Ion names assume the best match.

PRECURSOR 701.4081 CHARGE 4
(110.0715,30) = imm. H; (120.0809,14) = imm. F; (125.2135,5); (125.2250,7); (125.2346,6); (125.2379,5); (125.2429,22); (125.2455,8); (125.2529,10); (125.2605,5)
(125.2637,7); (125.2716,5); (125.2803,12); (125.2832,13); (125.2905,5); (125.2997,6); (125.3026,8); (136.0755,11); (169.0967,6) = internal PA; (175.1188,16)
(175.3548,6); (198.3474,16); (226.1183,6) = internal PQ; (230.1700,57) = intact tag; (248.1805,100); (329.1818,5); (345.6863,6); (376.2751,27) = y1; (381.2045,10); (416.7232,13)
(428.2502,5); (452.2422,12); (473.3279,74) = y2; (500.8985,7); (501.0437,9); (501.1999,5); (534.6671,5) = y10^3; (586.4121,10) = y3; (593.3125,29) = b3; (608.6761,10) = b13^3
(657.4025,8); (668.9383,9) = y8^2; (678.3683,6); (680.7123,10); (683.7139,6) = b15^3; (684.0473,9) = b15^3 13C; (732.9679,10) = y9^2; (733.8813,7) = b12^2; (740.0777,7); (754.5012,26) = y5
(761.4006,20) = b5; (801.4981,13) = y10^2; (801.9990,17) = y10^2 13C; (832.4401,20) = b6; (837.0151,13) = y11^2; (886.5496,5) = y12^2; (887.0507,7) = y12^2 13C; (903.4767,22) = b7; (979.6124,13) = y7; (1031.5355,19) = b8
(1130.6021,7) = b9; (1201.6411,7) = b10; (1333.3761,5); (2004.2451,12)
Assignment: [+229.1629]-DFTPAAAQVAHQK[+229.1629]PQPALPK[+229.1629]
Certainty: 0.99
Modifications: a TMT 6/10/11-plex tag on the N-terminus, a TMT 6/10/11-plex tag on K13 and a TMT 6/10/11-plex tag on K20; Formula: C120[13C]12H211N30[15N]3O33; Calculated monoisotopic mass: 2801.6161 Da; Error: -4.6 ppm; Share of listed intensity explained: 56%; Cleavages seen: 14 of 19; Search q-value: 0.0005; Source protein: Death-associated protein (A0A8C5C0A1); Position in protein: 90-109; Organism: Gadus morhua; Stretches of unproven order: D1-T3, P4-A5, P14-Q15, P16-A17

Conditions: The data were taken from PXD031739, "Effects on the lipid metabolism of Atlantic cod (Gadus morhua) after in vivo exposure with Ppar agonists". The biological material was derived from Gadus morhua. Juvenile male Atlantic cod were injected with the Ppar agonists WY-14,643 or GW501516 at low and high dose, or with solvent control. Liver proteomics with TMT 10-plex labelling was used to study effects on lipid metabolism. Experimental condition: material: liver. The peptides come from proteins digested with trypsin. Which instrument and fragmentation? Q Exactive and HCD.